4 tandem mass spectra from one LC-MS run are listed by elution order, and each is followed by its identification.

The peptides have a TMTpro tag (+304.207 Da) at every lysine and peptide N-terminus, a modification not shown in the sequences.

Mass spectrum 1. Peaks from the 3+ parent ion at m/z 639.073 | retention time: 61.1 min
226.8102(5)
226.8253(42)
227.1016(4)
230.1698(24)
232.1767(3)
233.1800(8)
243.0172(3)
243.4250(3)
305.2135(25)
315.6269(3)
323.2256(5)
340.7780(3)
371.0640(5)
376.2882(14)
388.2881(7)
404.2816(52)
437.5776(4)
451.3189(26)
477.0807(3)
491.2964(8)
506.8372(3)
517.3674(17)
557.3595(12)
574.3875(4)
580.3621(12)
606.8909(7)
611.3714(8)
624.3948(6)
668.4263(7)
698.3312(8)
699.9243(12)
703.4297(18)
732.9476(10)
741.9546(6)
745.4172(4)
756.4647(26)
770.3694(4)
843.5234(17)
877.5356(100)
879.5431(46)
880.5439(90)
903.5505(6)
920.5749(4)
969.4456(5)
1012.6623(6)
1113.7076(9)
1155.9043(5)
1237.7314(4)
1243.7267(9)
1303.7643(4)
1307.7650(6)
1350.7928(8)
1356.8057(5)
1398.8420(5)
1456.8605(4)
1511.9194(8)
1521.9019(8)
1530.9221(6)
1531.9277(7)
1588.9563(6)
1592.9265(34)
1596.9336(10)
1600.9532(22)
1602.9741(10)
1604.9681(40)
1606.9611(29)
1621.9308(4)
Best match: VLGEVTKEK
Probability: 99%
PTMs: only the fixed ones | Theoretical neutral mass: 1914.1971 Da | Intensity explained: 30% | Bonds covered: 8 of 8 | Protein match: GMP synthase [glutamine-hydrolyzing] (guaA, Q6MLD2) | Measured neutral mass: 1914.197 Da
Fragment assignments: b1 at 404.28; y8²⁺ at 756.46; y1 at 451.32; whole tag at 305.21; b4 at 703.43; b2 at 517.37; a1 at 376.29; y7²⁺ at 699.92; y4²⁺ at 557.36; y2 at 580.36; b8²⁺ at 732.95; y4 at 1113.71; y8 at 1511.92; y5²⁺ at 606.89; b7²⁺ at 668.43; y3 at 1012.66; b6 at 903.55; y7 at 1398.84; b3 at 574.39; y3²⁺ at 506.84

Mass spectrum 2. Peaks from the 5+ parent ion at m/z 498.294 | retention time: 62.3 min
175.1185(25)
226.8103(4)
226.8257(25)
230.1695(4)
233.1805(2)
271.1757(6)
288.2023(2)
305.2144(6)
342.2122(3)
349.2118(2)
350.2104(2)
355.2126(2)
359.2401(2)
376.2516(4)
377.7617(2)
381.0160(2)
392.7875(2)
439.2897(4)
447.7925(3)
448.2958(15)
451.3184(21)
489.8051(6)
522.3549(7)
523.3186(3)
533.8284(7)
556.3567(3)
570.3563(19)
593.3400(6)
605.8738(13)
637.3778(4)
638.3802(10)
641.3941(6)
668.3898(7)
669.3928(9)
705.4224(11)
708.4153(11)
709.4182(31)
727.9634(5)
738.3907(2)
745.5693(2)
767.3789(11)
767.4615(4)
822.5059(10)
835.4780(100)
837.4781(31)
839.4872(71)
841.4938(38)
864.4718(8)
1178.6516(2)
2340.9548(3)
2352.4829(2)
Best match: KGTPFAAQVAAEDAAK
Probability: 99%
PTMs: only the fixed ones | Theoretical neutral mass: 2486.4315 Da | Intensity explained: 19% | Bonds covered: 8 of 15 | Protein match: Small ribosomal subunit protein uS11 (rpsK, Q6MJ34) | Measured neutral mass: 2486.434 Da
Fragment assignments: y1 at 451.32; b5²⁺ at 570.36; b3²⁺ at 448.30; b6²⁺ at 605.87; b8²⁺ at 705.42; y4 at 708.42; y2 at 522.35; whole tag at 305.21; b7²⁺ at 641.39; b3-H2O²⁺ at 439.29

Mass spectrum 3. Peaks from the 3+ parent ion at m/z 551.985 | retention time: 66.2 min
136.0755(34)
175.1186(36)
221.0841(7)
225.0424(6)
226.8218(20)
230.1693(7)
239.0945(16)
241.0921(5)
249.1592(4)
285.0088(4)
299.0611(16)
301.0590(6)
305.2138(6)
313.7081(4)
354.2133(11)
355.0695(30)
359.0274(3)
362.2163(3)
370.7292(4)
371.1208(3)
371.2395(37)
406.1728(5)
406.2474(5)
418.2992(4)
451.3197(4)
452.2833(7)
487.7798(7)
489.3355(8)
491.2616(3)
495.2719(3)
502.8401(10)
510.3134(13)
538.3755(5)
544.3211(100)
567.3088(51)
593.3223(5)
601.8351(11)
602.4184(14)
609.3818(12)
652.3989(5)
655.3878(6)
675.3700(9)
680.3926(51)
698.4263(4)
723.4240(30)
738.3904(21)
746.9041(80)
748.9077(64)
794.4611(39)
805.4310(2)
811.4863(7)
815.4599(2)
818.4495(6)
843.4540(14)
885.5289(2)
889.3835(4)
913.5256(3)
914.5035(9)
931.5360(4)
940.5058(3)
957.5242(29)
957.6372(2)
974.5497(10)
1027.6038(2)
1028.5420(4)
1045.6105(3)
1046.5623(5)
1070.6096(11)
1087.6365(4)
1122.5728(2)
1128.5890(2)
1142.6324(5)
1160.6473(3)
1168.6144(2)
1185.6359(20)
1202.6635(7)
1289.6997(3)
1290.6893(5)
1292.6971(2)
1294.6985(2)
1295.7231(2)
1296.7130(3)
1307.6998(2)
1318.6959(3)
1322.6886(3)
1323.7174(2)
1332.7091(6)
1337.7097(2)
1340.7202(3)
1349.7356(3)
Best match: FDLYANVRPVR
Probability: 99%
PTMs: only the fixed ones | Theoretical neutral mass: 1652.9323 Da | Intensity explained: 55% | Bonds covered: 8 of 10 | Protein match: 3-isopropylmalate dehydrogenase (leuB, Q6MNJ0) | Measured neutral mass: 1652.933 Da
Fragment assignments: y9²⁺ at 544.32; b2 at 567.31; b3 at 680.39; y7-NH3 at 794.46; y3 at 371.24; y1 at 175.12; imm Y at 136.08; y6-NH3 at 723.42; y8-NH3 at 957.52; y10-NH3 at 1185.64; b4 at 843.45; y4-NH3 at 510.31; y5-NH3 at 609.38; y10²⁺ at 601.84; y9-NH3 at 1070.61; y3-NH3 at 354.21; y8 at 974.55; y7 at 811.49; b1 at 452.28; y10 at 1202.66; y8²⁺ at 487.78; whole tag at 305.21; y10-NH3²⁺ at 593.32; a3 at 652.40; y7²⁺ at 406.25; y5²⁺ at 313.71; b6 at 1028.54; y6²⁺ at 370.73; y9 at 1087.64; y6-NH3²⁺ at 362.22; a4 at 815.46

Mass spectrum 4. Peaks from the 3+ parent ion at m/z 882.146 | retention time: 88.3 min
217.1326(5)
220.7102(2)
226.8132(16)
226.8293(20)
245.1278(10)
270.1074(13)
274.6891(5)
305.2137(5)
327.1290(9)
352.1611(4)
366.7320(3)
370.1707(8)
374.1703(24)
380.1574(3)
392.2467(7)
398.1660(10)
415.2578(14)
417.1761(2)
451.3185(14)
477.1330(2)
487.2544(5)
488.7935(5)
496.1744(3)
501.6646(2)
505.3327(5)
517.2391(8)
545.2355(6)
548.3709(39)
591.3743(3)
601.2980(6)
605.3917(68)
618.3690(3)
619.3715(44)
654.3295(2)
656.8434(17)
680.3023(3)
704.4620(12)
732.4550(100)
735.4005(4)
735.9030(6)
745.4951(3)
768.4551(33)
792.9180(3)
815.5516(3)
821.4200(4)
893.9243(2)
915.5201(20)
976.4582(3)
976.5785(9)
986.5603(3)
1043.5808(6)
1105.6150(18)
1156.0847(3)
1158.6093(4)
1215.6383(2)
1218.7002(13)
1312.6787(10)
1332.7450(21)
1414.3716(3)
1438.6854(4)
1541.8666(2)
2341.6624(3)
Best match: SLNLPFELNPGDGAFYGPK
Probability: 99%
PTMs: only the fixed ones | Theoretical neutral mass: 2643.4194 Da | Intensity explained: 80% | Bonds covered: 17 of 18 | Protein match: Threonine--tRNA ligase (thrS, Q6MML0) | Measured neutral mass: 2643.416 Da
Fragment assignments: b4 at 732.46; y3 at 605.39; b3 at 619.37; y2 at 548.37; y4 at 768.46; internal PFE at 374.17; b9 at 1332.75; y5 at 915.52; b7 at 1105.62; y10²⁺ at 656.84; y1 at 451.32; b8 at 1218.70; internal PGD at 270.11; a4 at 704.46; internal PF at 245.13; internal PGDGA at 398.17; y10 at 1312.68; b6 at 976.58; internal PGDG at 327.13; b1 at 392.25; internal PGDGAF at 545.24; internal PFELN at 601.30; y7 at 1043.58; whole tag at 305.21; internal LPFE at 487.25; internal PF-CO at 217.13; y2²⁺ at 274.69; b2 at 505.33; y8 at 1158.61; a3 at 591.37; y6 at 986.56; y9 at 1215.64

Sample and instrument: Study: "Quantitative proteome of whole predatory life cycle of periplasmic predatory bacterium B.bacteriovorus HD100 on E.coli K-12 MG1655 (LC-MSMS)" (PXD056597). Biological source: Bdellovibrio bacteriovorus HD100. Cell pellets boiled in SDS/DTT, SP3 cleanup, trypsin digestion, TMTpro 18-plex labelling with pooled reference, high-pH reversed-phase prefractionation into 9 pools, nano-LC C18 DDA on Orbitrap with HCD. The sample: strain: HD100 and K-12 MG1655; material: cell pellet; genotype: wild type; medium: Ca/HEPES buffer. The peptides result from digestion with trypsin. The peptides were measured on Orbitrap Fusion Lumos.